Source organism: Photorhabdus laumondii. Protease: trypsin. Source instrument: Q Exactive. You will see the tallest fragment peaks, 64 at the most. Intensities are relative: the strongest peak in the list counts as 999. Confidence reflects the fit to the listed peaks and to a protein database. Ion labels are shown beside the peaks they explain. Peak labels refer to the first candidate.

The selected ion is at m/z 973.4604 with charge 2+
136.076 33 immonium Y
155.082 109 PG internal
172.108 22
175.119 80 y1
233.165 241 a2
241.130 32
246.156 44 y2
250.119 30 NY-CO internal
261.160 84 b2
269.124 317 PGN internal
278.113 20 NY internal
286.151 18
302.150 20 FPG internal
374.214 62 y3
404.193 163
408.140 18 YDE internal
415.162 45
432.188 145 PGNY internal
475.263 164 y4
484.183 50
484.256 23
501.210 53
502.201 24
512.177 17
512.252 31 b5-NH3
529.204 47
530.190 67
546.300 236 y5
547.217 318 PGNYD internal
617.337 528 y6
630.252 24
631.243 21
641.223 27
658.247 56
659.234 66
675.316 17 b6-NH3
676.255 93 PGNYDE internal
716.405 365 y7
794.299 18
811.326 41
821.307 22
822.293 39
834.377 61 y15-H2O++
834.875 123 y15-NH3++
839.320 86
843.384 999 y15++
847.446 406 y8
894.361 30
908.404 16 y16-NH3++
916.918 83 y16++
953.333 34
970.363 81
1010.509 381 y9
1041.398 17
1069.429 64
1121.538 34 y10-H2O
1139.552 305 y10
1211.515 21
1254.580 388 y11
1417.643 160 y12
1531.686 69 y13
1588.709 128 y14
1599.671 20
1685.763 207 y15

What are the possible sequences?
LFPGNYDEYMVAATQAR (prob. 99%)